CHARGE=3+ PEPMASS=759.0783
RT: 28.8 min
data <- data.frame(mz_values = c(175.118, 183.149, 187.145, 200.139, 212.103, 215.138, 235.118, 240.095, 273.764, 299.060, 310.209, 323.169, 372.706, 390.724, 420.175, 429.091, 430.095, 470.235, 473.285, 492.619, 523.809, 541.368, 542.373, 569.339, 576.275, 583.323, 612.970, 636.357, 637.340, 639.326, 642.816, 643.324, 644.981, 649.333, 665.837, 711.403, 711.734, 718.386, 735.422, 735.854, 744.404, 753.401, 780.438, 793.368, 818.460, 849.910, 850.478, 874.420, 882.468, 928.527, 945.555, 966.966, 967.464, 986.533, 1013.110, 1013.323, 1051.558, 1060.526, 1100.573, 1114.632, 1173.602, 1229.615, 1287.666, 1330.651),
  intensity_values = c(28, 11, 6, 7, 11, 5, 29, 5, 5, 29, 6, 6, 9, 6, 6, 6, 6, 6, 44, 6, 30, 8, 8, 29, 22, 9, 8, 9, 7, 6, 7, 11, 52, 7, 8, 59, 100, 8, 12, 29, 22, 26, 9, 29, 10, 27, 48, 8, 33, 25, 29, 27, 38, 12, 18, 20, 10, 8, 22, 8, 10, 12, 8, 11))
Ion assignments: 175.118 (y1); 636.357 (y5); 735.422 (y6); 945.555 (y8); 473.285 (y8(2+)); 523.809 (y9(2+)); 850.478 (y15(2+)); 928.527 (y16(2+)); 711.403 (y18(3+)); 420.175 (b3); 576.275 (b4); 986.533 (b8); 1100.573 (b9); 1229.615 (b10); 1330.651 (b11); 665.837 (b11(2+)); 753.401 (parent-NH3(3+)); 711.734 (y18(3+) M+1)
Interpretation: (fo)-DLYRPLSLNETPIVFTGRR
How sure: favoured
Next best: nothing close

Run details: The sample comes from Caulobacter vibrioides NA1000. Sample details: strain: NA1000; material: cells; genotype: wild type; time: exponential phase; medium: PYE; extract: SCX fraction, IMAC phosphopeptide enrichment. Cleavage enzyme: trypsin. Run on Q Exactive, fragmented with HCD.